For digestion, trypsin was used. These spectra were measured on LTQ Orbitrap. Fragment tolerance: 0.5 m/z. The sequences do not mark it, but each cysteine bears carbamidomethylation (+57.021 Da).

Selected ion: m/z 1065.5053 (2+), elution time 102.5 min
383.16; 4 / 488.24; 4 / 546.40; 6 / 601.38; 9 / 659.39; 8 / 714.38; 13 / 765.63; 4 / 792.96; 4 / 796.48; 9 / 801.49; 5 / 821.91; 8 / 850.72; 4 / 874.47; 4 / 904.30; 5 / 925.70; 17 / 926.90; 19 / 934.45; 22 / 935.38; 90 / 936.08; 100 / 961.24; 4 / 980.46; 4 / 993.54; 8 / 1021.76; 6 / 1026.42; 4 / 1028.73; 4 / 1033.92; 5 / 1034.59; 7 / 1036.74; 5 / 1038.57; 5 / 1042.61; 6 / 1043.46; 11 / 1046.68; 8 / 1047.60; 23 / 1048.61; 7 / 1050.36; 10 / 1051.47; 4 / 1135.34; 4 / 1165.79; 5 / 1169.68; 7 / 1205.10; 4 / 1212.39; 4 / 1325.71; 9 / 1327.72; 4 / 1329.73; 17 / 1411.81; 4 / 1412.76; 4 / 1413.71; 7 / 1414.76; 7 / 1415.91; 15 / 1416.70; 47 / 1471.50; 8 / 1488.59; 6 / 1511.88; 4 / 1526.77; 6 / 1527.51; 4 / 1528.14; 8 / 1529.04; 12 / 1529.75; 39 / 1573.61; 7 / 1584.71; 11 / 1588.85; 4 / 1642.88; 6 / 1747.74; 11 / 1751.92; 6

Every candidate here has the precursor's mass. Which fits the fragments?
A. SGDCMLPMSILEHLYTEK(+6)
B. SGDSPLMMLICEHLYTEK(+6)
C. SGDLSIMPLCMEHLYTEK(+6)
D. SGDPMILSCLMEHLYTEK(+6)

D, which is SGDPMILSCLMEHLYTEK(+6). Number of matched b and y ions: 15 for A, 15 for B, 16 for C and 26 for D.

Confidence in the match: 0.99
Fragment annotation: 936.08: y15²⁺, 1416.70: y11, 1529.75: y12, 926.90: y15-H2O²⁺, 925.70: y7, 1329.73: y10, 714.38: b7, 1584.71: b14, 1747.74: b15, 601.38: b6, 796.48: y6, 821.91: y13²⁺, 993.54: y16²⁺, 659.39: y5, 1169.68: y9, 1642.88: y13, 546.40: y4, 801.49: b8, 1038.57: y8-H2O, 383.16: y3, 488.24: b5, 1511.88: y12-H2O, 765.63: y12²⁺, 874.47: b15²⁺